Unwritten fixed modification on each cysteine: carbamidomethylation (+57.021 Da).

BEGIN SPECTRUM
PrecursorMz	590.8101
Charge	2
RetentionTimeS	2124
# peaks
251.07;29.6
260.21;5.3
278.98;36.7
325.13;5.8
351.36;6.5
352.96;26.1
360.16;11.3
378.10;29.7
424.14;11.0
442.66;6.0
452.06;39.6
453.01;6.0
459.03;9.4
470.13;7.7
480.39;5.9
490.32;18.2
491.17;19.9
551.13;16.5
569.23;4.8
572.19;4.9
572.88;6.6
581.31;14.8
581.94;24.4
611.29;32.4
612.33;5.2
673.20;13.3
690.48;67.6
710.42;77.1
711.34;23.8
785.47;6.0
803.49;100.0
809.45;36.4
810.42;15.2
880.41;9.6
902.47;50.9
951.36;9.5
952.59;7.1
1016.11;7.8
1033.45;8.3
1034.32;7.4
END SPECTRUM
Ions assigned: 260.21 y2, 490.32 y4, 690.48 y6, 803.49 y7, 902.47 y8, 452.06 y8++, 278.98 b2, 378.10 b3, 491.17 b4, 572.19 y5-NH3, 785.47 y7-H2O, 360.16 b3-H2O, 251.07 a2, 673.20 b6-H2O or y6-NH3, 581.94 precursor-H2O++
Sequences that fit:
  DYVLTVDDLK - 0.99
Molecular formula: C53H85N11O19
Theoretical neutral mass: 1179.6023 Da
Explained intensity: 55%
Bonds covered: 5 of 9
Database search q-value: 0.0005
From protein: Kynurenine formamidase (kynB_2, A0A136WCL2)
Position in protein: 107-116
Protein's organism: Anaerotignum neopropionicum
Measured neutral mass: 1179.606 Da

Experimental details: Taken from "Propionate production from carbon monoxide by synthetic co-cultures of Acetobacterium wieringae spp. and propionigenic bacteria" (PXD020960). The study covers Acetobacterium wieringae and Anaerotignum neopropionicum DSM 3847. Conditions of this sample: strain: Acetobacterium wieringae strain JM + Anaerotignum neopropionicum DSM 3847; material: cell pellet; treatment: carbon monoxide with 20 mM acetate; medium: basal medium with 1 mM formate, 0.1 g/L yeast extract, 20 mM acetate, CO/N2/CO2 (50:30:20) headspace; time: day 15; extract: SDS lysate, in-gel trypsin digest; fraction: gel slice 3. Digestion: trypsin. The measurements used LTQ Orbitrap as the mass spectrometer and CID for fragmentation. Low-resolution MS/MS; allow 0.5 m/z on fragment masses.